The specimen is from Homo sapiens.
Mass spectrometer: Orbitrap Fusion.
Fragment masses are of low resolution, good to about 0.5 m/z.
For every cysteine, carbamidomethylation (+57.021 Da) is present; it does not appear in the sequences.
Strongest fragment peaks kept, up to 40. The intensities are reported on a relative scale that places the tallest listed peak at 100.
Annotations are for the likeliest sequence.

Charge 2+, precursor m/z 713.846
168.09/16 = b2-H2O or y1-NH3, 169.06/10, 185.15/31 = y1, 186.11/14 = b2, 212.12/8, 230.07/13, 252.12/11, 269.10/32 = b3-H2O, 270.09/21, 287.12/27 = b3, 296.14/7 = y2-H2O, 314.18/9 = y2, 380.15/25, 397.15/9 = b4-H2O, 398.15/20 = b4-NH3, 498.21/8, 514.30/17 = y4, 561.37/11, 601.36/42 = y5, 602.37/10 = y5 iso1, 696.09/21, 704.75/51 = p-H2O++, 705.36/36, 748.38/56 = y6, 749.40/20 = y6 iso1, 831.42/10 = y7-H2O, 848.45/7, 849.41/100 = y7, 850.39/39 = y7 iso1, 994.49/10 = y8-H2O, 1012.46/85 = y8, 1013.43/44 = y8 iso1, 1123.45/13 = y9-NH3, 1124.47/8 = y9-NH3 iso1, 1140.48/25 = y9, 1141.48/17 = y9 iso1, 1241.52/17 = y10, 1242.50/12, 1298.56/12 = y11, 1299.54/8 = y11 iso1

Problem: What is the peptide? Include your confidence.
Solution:
- QGTQYTFSSIER[Label:13C(6)15N(4)], 99%

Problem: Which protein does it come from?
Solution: FACT complex subunit SSRP1 (SSRP1, Q08945), residues 397 to 408.

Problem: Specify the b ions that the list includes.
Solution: b2 and b3.

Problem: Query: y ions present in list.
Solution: y1, y2, y4, y5, y6, y7, y8, y9, y10 and y11.